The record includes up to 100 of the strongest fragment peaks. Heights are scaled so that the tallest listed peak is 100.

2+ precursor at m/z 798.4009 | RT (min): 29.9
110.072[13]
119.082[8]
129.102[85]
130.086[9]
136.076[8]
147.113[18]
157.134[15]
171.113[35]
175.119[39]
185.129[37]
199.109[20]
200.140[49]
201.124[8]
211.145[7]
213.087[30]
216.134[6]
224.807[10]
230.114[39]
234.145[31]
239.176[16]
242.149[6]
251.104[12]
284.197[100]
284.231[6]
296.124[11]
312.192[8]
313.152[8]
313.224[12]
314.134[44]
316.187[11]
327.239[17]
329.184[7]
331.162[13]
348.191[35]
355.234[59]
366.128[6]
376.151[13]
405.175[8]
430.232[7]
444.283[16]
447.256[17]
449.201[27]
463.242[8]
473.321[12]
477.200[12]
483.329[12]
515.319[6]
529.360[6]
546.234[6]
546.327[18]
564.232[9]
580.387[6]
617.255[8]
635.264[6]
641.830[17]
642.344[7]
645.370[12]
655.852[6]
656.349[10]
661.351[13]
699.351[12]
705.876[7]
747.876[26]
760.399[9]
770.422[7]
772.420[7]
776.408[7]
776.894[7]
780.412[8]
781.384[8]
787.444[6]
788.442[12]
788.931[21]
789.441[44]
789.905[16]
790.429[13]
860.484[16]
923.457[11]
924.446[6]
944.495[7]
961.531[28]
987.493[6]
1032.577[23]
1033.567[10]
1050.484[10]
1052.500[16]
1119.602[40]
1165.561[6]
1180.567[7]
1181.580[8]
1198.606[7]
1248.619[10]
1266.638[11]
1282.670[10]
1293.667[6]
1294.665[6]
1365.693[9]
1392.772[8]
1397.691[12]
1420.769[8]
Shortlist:
1. TPDYSATAKDVVNSK	0.99
Precursor error: +2.1 ppm
Measured neutral mass: 1594.787 Da
Peak assignments: 129.102 y1-H2O, 789.441 y7, 314.134 b3, 1119.602 y11, 348.191 y3, 171.113 a2, 234.145 y2, 961.531 y9, 449.201 a4, 747.876 y14^2, 1032.577 y10, 199.109 b2, 147.113 y1, 546.327 y5, 641.830 y12^2, 447.256 y4, 860.484 y8, 661.351 y6, 376.151 int. PDY, 331.162 y3-NH3, 1397.691 y13, 699.351 y13^2, 477.200 b4, 296.124 b3-H2O, 1050.484 b10, 1248.619 b12, 1282.670 y12, 130.086 y1-NH3, 564.232 b5, 617.255 b6-H2O, 136.076 Imm-Y, 772.420 y7-NH3, 430.232 y4-NH3, 944.495 y9-NH3, 216.134 y2-H2O, 366.128 int. DYS, 635.264 b6
Probably mixed in: TQVTIEYDGDKAVR (2+), giving 175.119 y1, 230.114 b2, 329.184 b3, 473.321 y4, 645.370 y6, 760.399 y7, 923.457 y8, 1052.500 y9, 1266.638 y11

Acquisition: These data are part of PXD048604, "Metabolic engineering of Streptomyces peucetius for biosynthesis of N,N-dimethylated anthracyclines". Species of origin: Streptomyces peucetius subsp. caesius. Protease used: trypsin. Instrument = Q Exactive HF; fragmentation = HCD.